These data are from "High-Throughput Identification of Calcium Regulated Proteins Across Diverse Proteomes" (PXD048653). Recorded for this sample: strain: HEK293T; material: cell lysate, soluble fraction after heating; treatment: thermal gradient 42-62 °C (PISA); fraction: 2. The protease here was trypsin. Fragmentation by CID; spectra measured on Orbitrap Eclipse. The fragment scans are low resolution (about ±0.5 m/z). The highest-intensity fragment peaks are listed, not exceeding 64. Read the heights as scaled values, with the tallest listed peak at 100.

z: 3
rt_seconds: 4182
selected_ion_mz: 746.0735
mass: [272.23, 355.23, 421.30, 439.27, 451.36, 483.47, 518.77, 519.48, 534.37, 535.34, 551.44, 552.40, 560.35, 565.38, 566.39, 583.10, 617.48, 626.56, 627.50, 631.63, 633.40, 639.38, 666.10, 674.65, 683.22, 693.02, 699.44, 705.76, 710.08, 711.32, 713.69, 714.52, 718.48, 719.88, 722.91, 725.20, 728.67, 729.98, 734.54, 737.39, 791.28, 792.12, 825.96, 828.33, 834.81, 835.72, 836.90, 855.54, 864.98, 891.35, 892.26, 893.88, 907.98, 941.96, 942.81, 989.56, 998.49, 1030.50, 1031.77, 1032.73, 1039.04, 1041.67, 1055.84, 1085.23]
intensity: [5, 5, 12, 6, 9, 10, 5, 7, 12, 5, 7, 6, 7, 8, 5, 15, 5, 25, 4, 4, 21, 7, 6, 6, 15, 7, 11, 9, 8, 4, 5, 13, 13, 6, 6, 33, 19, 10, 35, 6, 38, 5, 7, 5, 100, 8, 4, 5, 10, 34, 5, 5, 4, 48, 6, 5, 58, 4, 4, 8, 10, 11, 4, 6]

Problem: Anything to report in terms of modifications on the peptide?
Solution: Yes, list a TMTpro tag on K17.

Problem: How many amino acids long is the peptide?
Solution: 17 residues long.

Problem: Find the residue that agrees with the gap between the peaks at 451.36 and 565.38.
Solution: Peak-to-peak difference 114.02; matches asparagine (N), residue mass 114.04.

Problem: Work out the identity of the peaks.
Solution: y1 at 451.36, y2 at 565.38, y5^2 at 483.47, y7^2 at 583.10, y8^2 at 626.56, y9^2 at 683.22, y11^2 at 791.28, y12^2 at 834.81, y13^2 at 891.35, y14^2 at 941.96, y15^2 at 998.49, b3 at 355.23, b13^2 at 714.52, b4-17 at 439.27, b5-18 at 551.44, b6-17 at 639.38, b13-18^2 or b13-17^2 at 705.76

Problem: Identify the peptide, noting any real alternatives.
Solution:
  QLLTLSSELSQARDENK(tmtpro) - firm

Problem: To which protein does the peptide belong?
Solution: Ezrin (EZR, P15311), residues 530 to 546.

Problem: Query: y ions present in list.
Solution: y1, y2, y5, y7, y8, y9, y11, y12, y13, y14 and y15.